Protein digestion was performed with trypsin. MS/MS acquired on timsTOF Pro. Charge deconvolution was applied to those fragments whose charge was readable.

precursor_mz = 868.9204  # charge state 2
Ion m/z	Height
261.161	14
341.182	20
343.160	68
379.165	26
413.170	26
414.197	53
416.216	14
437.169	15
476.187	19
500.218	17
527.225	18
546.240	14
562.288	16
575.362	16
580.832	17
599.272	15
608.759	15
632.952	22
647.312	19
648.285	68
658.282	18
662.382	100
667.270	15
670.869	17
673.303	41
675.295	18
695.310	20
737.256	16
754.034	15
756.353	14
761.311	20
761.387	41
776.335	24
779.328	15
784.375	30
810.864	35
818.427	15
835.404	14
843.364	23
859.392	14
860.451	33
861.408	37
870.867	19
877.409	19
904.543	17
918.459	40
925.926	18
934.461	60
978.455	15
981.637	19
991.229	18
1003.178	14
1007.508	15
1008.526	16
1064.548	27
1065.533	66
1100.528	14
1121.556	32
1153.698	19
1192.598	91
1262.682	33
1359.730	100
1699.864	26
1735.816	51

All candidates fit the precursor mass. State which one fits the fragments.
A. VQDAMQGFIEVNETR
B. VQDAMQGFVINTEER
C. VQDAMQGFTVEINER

Option B: VQDAMQGFVINTEER.

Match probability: 99%
Assignments:
  1192.598 y10
  648.285 y5
  343.160 b3
  414.197 b4
  761.387 y6
  673.303 b6
  810.864 y14-NH3²⁺
  860.451 y7
  1064.548 y9
  527.225 b5-H2O
  1007.508 y8
  859.392 b8-H2O